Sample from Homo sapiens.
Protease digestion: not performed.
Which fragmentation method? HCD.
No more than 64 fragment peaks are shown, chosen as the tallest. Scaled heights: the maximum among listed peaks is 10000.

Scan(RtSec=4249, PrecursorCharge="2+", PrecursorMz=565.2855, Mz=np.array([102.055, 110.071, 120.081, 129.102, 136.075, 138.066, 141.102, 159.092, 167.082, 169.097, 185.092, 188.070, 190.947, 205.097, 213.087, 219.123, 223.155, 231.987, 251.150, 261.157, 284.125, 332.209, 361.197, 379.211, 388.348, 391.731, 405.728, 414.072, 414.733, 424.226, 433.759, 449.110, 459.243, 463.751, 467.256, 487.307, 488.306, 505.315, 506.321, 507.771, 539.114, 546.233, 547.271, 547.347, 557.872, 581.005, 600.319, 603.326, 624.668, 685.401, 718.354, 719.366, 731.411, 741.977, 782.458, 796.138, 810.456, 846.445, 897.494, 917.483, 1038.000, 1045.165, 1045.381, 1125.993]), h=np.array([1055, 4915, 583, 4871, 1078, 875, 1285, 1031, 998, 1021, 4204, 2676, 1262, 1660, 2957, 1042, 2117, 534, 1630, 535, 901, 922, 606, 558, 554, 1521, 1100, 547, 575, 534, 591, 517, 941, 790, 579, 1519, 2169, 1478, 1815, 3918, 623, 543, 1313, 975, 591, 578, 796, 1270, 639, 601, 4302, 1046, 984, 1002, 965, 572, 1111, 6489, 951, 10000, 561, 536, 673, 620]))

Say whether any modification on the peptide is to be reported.
None to report.

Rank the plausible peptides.
DPAKDRELW, very strong

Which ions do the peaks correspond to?
205.097 y1; 603.326 y4; 718.354 y5; 846.445 y6; 917.483 y7; 459.243 y7^2+; 507.771 y8^2+; 213.087 b2; 284.125 b3; 185.092 a2; 102.055 imm. E; 159.092 imm. W

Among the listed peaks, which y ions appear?
y1, y4, y5, y6, y7 and y8.

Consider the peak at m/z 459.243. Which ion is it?
m/z 459.243 represents y7^2+, namely the last 7 residues (AKDRELW), charge 2+.

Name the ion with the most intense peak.
The peak at m/z 917.483 is assigned to y7, which represents the last 7 residues (AKDRELW), charge 1+.